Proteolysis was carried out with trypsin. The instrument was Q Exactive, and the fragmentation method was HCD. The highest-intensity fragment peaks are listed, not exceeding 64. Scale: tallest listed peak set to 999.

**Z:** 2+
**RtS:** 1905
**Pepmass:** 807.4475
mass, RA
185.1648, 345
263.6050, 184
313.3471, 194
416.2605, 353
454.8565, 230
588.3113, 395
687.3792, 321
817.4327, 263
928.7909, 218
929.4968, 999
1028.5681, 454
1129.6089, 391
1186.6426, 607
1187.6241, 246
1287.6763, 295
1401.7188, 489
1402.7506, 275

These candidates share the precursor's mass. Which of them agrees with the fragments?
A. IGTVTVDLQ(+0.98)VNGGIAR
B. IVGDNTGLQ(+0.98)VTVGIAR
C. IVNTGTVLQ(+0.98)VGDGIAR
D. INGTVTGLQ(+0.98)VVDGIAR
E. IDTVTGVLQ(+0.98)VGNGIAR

The answer is C. b and y ion matches: 1 for A, 2 for B, 9 for C, 3 for D and 1 for E.

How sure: probable, 95%
Labelled peaks:
a2: 185.1648
y4: 416.2605
y6: 588.3113
y7: 687.3792
y9: 929.4968
y10: 1028.5681
y11: 1129.6089
y12: 1186.6426
y13: 1287.6763
y14: 1401.7188